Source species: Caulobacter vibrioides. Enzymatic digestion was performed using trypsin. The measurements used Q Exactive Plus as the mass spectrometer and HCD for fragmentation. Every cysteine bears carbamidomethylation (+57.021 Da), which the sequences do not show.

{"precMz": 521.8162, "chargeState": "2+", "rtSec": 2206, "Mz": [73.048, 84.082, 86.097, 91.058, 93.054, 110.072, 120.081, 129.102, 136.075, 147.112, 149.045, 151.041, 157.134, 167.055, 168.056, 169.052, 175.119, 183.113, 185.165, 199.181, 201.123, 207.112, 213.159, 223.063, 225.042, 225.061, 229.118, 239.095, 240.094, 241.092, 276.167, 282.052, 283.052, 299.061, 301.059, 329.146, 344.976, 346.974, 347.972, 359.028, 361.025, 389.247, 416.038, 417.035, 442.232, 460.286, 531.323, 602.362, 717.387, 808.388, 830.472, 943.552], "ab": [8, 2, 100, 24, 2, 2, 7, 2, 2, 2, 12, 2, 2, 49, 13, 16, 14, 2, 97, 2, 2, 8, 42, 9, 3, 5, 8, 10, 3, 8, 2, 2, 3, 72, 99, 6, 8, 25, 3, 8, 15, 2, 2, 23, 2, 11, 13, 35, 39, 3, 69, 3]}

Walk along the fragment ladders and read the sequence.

Given a precursor m/z of 521.8162 and a charge of 2+, the neutral mass equals 1041.618 Da.

y ladder as read from the C-terminus, with water plus a proton (19.018) as the base:
y1 175.119: +156.101 = R
y2 276.167: +101.048 = T
y3 389.247: +113.080 = L/I
y4 460.286: +71.039 = A
y5 531.323: +71.037 = A
y6 602.362: +71.039 = A
y7 717.387: +115.025 = D
y8 830.472: +113.085 = L/I
y9 943.552: +113.080 = L/I
Mass difference, last y ion to MH+: 99.07 = V

Matched peptide: VIIDAAAITR. Calculated mass: 1041.618 Da. The ladders do not distinguish L from I.

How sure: very high, 99%
Identified fragments:
| m/z | ion |
|---|---|
| 86.10 | L/I immonium |
| 185.17 | a2 |
| 830.47 | y8 |
| 213.16 | b2 |
| 717.39 | y7 |
| 602.36 | y6 |
| 175.12 | y1 |
| 531.32 | y5 |
| 460.29 | y4 |
| 229.12 | internal-ID |
| 329.15 | internal-DAAA |
| 943.55 | y9 |
| 201.12 | internal-ID-28 |
| 276.17 | y2 |
| 389.25 | y3 |